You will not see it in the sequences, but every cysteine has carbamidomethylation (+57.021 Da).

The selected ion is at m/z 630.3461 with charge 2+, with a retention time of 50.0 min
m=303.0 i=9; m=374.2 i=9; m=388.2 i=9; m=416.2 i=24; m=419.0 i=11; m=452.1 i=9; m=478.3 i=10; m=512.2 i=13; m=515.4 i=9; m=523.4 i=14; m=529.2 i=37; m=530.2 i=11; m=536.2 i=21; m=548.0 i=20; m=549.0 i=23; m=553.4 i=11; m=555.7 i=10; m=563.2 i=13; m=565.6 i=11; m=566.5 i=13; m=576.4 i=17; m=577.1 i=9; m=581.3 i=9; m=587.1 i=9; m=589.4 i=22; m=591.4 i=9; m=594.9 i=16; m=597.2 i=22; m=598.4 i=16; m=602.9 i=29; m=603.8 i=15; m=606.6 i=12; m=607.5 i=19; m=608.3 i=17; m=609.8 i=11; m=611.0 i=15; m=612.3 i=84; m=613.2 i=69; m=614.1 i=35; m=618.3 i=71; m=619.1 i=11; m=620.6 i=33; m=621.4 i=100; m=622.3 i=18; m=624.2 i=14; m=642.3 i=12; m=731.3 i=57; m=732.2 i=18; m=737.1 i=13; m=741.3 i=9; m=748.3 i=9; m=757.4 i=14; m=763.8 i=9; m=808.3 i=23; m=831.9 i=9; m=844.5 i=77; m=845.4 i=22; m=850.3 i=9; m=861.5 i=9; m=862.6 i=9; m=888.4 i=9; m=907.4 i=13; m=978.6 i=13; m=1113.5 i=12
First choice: STNILLDENLK
Chance of being right: 0.99
Could also be: none found
Calculated mass: 1258.6769 Da | Mass error: +0.6 ppm | Backbone bonds with an ion: 8 of 10 | Residues the ladder does not order: S1-T2, N9-L10
Peak identities:
m=303.0 i=9 = b3; m=374.2 i=9 = y3; m=388.2 i=9 = a4; m=416.2 i=24 = b4; m=419.0 i=11 = unassigned; m=452.1 i=9 = unassigned; m=478.3 i=10 = unassigned; m=512.2 i=13 = b5-NH3; m=515.4 i=9 = unassigned; m=523.4 i=14 = unassigned; m=529.2 i=37 = b5; m=530.2 i=11 = b5 isotope; m=536.2 i=21 = y9++; m=548.0 i=20 = unassigned; m=549.0 i=23 = unassigned; m=553.4 i=11 = unassigned; m=555.7 i=10 = unassigned; m=563.2 i=13 = unassigned; m=565.6 i=11 = unassigned; m=566.5 i=13 = unassigned; m=576.4 i=17 = unassigned; m=577.1 i=9 = unassigned; m=581.3 i=9 = unassigned; m=587.1 i=9 = unassigned; m=589.4 i=22 = unassigned; m=591.4 i=9 = unassigned; m=594.9 i=16 = unassigned; m=597.2 i=22 = unassigned; m=598.4 i=16 = unassigned; m=602.9 i=29 = unassigned; m=603.8 i=15 = unassigned; m=606.6 i=12 = unassigned; m=607.5 i=19 = unassigned; m=608.3 i=17 = unassigned; m=609.8 i=11 = unassigned; m=611.0 i=15 = unassigned; m=612.3 i=84 = unassigned; m=613.2 i=69 = unassigned; m=614.1 i=35 = unassigned; m=618.3 i=71 = y5; m=619.1 i=11 = y5 isotope; m=620.6 i=33 = unassigned; m=621.4 i=100 = precursor-H2O++; m=622.3 i=18 = unassigned; m=624.2 i=14 = unassigned; m=642.3 i=12 = b6; m=731.3 i=57 = y6; m=732.2 i=18 = y6 isotope; m=737.1 i=13 = unassigned; m=741.3 i=9 = unassigned; m=748.3 i=9 = unassigned; m=757.4 i=14 = b7; m=763.8 i=9 = unassigned; m=808.3 i=23 = unassigned; m=831.9 i=9 = unassigned; m=844.5 i=77 = y7; m=845.4 i=22 = y7 isotope; m=850.3 i=9 = unassigned; m=861.5 i=9 = unassigned; m=862.6 i=9 = unassigned; m=888.4 i=9 = unassigned; m=907.4 i=13 = unassigned; m=978.6 i=13 = unassigned; m=1113.5 i=12 = b10

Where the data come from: For digestion, trypsin was used. Ion dissociation was performed by CID. Fragment tolerance: 0.5 m/z.